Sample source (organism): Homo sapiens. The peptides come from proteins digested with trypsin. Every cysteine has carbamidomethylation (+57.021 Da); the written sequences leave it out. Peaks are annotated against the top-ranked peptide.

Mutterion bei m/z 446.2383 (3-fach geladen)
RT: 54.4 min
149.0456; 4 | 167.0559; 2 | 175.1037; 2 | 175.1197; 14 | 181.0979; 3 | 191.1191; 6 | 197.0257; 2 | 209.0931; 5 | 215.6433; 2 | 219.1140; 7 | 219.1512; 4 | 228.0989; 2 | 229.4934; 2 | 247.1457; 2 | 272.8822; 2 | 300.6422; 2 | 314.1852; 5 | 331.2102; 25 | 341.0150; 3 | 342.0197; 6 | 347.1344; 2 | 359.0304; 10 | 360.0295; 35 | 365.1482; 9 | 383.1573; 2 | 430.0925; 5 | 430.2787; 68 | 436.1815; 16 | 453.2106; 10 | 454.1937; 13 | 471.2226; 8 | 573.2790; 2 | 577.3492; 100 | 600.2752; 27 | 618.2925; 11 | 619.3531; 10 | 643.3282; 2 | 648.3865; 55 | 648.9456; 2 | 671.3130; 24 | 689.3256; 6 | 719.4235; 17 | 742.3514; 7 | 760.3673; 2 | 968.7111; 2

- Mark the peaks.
  * 175.1197 = y1 +R
* 331.2102 = y2 +K(+27.99)
* 430.2787 = y3 +V
* 215.6433 = y3++
* 577.3492 = y4 +F
* 648.3865 = y5 +A
* 719.4235 = y6 +A
* 471.2226 = b5
* 618.2925 = b6 +F
* 689.3256 = b7 +A
* 760.3673 = b8 +A
* 314.1852 = y2-NH3
* 209.0931 = b2-NH3
* 383.1573 = b4-NH3
* 453.2106 = b5-H2O
* 454.1937 = b5-NH3
* 600.2752 = b6-H2O
* 671.3130 = b7-H2O
* 742.3514 = b8-H2O
* 191.1191 = int. AF-CO
* 219.1140 = int. AF
* 219.1512 = int. FV-CO
* 247.1457 = int. FV

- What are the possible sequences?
  QPSSAFAAFVK(+27.99)R
Confidence in the match: 90%

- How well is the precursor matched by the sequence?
  Using the theoretical m/z of 446.2385, one obtains an error of -0.3 ppm.

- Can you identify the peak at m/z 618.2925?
  For m/z 618.2925, the assignment is b6: the first 6 residues (QPSSAF), charge 1+.